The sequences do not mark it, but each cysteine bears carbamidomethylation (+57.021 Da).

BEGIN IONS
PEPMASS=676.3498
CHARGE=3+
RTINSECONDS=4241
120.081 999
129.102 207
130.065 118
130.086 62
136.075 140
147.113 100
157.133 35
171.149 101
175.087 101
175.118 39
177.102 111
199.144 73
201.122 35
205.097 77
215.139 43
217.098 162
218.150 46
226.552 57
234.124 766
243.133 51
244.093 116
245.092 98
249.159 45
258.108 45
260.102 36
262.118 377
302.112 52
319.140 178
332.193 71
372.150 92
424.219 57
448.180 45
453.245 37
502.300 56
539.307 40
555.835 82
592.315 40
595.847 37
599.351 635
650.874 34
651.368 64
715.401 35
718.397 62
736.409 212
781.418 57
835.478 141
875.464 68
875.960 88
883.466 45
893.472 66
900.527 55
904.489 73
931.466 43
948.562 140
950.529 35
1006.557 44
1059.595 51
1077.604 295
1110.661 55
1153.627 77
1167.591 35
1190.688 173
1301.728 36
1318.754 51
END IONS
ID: NFGFNEQIEIVHPGINAK (very high)
Theoretical neutral mass: 2026.0272 Da | Explained intensity: 76% | Bond coverage: 14 of 17 | From protein: PLP-dependent enzyme possibly involved in cell wall biogenesis (Ferpe_1104, H9UCG5) | Location: 208-225 | Taxon: Fervidobacterium pennivorans | Order taken from the database: N1-F2, N5-E6, G14-I15
Fragment matches: 120.081 is imm. F | 234.124 is a2 | 599.351 is y6 | 262.118 is b2 | 1077.604 is y10 | 736.409 is y7 | 129.102 is y1-H2O | 319.140 is b3 | 1190.688 is y11 | 835.478 is y8 | 948.562 is y9 | 244.093 is internal NE | 177.102 is internal FG-CO | 147.113 is y1 | 245.092 is b2-NH3 | 372.150 is internal NEQ | 205.097 is internal FG | 332.193 is y3 | 651.368 is y12-NH3++ | 130.086 is y1-NH3 | 781.418 is y14++ | 502.300 is y5 | 302.112 is b3-NH3 | 1059.595 is y10-H2O | 1318.754 is y12 | 243.133 is internal IE | 218.150 is y2 | 883.466 is y16++ | 448.180 is internal GFNE | 258.108 is internal EQ | 215.139 is internal IE-CO | 539.307 is y10++ | 595.847 is y11++ | 453.245 is internal PGINA | 1301.728 is y12-NH3 | 201.122 is y2-NH3 | 650.874 is y12-H2O++

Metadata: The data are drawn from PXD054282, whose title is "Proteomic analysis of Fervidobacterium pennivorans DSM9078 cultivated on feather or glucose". Species of origin: Fervidobacterium pennivorans DSM 9078. Sample details: strain: DSM 9078; genome: CP003260. Digestion of the proteins employed trypsin. Recorded on Orbitrap Exploris 480.